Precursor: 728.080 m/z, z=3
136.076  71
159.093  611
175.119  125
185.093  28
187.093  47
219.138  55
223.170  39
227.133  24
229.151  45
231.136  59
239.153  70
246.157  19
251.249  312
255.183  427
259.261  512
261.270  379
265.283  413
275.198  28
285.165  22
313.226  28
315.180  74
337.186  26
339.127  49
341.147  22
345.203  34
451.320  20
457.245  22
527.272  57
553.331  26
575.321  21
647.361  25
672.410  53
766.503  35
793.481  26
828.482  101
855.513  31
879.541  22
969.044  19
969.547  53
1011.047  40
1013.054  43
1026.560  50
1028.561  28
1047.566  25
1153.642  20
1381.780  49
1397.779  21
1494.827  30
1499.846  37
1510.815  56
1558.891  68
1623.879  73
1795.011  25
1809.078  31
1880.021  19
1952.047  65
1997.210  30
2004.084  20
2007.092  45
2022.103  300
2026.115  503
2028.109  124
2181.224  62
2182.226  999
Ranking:
1. [+42.0106]-AAWRPPK[+304.2071]VEELLAEAR - 0.90
Elemental formula: C93[13C]7H161N25[15N]2O27
Intensity explained: 33%
Backbone bonds with an ion: 7 of 15
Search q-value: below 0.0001
Taxon: Cricetulus griseus
Observed mass: 2181.218 Da
Annotation:
| m/z | ion |
|---|---|
| 159.093 | imm. W |
| 175.119 | y1 |
| 185.093 | b2 |
| 246.157 | y2 |
| 527.272 | b4 |
| 672.410 | y6 |
| 828.482 | y12++ |
| 969.044 | b14++ |
| 1381.780 | b9 |
| 1510.815 | b10 |
| 1558.891 | y11 |
| 1795.011 | y13-NH3 |
| 2182.226 | precursor |

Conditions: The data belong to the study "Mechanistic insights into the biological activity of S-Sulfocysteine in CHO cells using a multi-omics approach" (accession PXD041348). The sample was sourced from Cricetulus griseus. Experimental condition: run type: fraction series; strain: CHO-K1 GS; material: cells; extract: tryptic peptides, high pH reversed-phase fraction; fraction: fraction 3. Cleavage enzyme: trypsin. Instrument: timsTOF Pro.